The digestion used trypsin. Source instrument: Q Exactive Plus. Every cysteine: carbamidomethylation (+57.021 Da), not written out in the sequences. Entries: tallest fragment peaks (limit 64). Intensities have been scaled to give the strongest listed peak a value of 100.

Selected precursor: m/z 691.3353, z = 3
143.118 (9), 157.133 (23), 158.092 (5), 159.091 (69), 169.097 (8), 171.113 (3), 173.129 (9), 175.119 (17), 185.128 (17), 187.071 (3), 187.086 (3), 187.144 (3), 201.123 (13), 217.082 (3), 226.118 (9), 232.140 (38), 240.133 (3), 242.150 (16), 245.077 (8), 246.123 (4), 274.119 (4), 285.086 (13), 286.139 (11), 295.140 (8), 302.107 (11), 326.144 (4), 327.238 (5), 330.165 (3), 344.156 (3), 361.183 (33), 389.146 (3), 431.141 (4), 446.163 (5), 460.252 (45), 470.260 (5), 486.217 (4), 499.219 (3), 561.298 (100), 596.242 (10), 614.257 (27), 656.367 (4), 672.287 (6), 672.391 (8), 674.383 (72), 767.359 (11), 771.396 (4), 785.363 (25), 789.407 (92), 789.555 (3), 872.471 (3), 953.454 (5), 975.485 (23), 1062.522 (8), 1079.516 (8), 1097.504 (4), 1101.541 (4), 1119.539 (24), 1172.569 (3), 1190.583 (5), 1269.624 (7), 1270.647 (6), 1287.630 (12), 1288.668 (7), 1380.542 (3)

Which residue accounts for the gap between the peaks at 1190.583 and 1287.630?
Delta = 97.047; match: proline (P) (residue mass 97.053).

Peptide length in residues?
20 amino acid residues.

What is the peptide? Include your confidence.
ALGLDEGEPAGSWDLTVEGR (very strong)

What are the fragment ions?
- 143.118: internal LG-CO
- 157.133: a2
- 158.092: y1-NH3
- 159.091: imm. W
- 169.097: internal PA
- 171.113: internal LG
- 173.129: internal TV-CO
- 175.119: y1
- 185.128: b2
- 187.071: internal EG
- 201.123: internal TV
- 217.082: internal DE-CO
- 226.118: internal PAG
- 232.140: y2
- 242.150: b3
- 245.077: internal DE
- 246.123: internal SW-CO
- 274.119: internal SW
- 286.139: internal GLD
- 330.165: internal DLT
- 344.156: y3-NH3
- 361.183: y3
- 389.146: internal SWD
- 431.141: internal DEGE
- 446.163: internal GSWD
- 460.252: y4
- 470.260: b5
- 561.298: y5
- 614.257: internal PAGSWD
- 656.367: y6-H2O
- 674.383: y6
- 767.359: b8-H2O
- 771.396: y7-H2O
- 785.363: b8
- 789.407: y7
- 953.454: b10
- 975.485: y8
- 1062.522: y9
- 1097.504: b12
- 1101.541: y10-H2O
- 1119.539: y10
- 1172.569: y11-H2O
- 1190.583: y11
- 1269.624: y12-H2O
- 1287.630: y12

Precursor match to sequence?
Since the calculated m/z is 691.3359, the error works out to -0.8 ppm.

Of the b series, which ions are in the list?
b2, b3, b5, b8, b10 and b12.

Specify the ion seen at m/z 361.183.
Assignment for m/z 361.183: y3, i.e. the last 3 residues (EGR), charge 1+.